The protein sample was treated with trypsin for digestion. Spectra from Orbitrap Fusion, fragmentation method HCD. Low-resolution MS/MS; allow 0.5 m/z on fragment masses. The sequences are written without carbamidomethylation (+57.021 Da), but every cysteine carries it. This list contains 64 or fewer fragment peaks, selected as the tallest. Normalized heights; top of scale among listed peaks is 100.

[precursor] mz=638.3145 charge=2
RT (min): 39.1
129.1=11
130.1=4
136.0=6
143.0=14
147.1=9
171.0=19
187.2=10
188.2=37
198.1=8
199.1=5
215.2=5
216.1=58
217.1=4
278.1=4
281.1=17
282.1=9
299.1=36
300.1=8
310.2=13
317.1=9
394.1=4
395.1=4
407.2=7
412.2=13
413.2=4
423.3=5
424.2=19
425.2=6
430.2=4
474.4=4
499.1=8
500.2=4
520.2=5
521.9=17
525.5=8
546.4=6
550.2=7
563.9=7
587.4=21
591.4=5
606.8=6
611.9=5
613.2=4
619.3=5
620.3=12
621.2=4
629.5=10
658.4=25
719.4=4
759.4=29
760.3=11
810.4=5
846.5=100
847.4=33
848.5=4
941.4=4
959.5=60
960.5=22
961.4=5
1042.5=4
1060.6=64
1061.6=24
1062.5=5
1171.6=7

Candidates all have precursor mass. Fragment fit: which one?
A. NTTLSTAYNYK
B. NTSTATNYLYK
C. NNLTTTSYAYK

NTTLSTAYNYK, candidate A.

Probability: 0.99
What each peak is: 129.1 y1-H2O, 136.0 imm. Y, 147.1 y1, 188.2 a2, 198.1 b2-H2O, 216.1 b2, 299.1 b3-H2O, 310.2 y2, 317.1 b3, 407.2 y3-NH3, 412.2 b4-H2O, 424.2 y3, 425.2 y3 13C, 430.2 b4, 521.9 y9-H2O 2+, 587.4 y4, 629.5 precursor-H2O 2+, 658.4 y5, 759.4 y6, 760.3 y6 13C, 846.5 y7, 847.4 y7 13C, 941.4 y8-H2O, 959.5 y8, 960.5 y8 13C, 1042.5 y9-H2O, 1060.6 y9, 1061.6 y9 13C